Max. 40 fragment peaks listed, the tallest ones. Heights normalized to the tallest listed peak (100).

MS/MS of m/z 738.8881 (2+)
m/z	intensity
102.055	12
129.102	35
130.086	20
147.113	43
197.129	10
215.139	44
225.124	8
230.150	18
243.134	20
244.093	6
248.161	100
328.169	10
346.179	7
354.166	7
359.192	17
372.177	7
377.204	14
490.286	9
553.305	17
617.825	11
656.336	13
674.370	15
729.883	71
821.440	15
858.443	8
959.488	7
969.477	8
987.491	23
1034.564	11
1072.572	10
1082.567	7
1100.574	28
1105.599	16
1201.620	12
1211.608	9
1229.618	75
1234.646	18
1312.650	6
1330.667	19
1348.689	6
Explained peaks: [(102.055, "a1"), (129.102, "y1-H2O"), (130.086, "y1-NH3"), (147.113, "y1"), (215.139, "a2"), (225.124, "b2-H2O"), (230.150, "y2-H2O"), (243.134, "b2"), (248.161, "y2"), (354.166, "b3-H2O"), (359.192, "y3-H2O"), (372.177, "b3"), (377.204, "y3"), (490.286, "y4"), (553.305, "y10^2"), (617.825, "y11^2"), (656.336, "b6"), (674.370, "y12^2"), (729.883, "precursor-H2O^2"), (821.440, "y7"), (959.488, "a9"), (969.477, "b9-H2O"), (987.491, "b9"), (1034.564, "y9"), (1082.567, "b10-H2O"), (1100.574, "b10"), (1105.599, "y10"), (1201.620, "a11"), (1211.608, "b11-H2O"), (1229.618, "b11"), (1234.646, "y11"), (1312.650, "b12-H2O"), (1330.667, "b12")]
Proposed sequence: ELEAGRPYALETK
Certainty: high
Precursor error: -0.2 ppm
Matched intensity: 93%
Cleavages seen: 9 of 12
Measured neutral mass: 1475.762 Da
Residues the ladder does not order: G5-R6, P7-A9

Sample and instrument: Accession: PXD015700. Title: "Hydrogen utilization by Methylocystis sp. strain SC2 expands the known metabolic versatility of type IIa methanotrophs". The biological material was derived from Methylocystis hydrogenophila. Experimental condition: strain: SC2; material: cells. Proteins were digested with trypsin. Instrument = Q Exactive.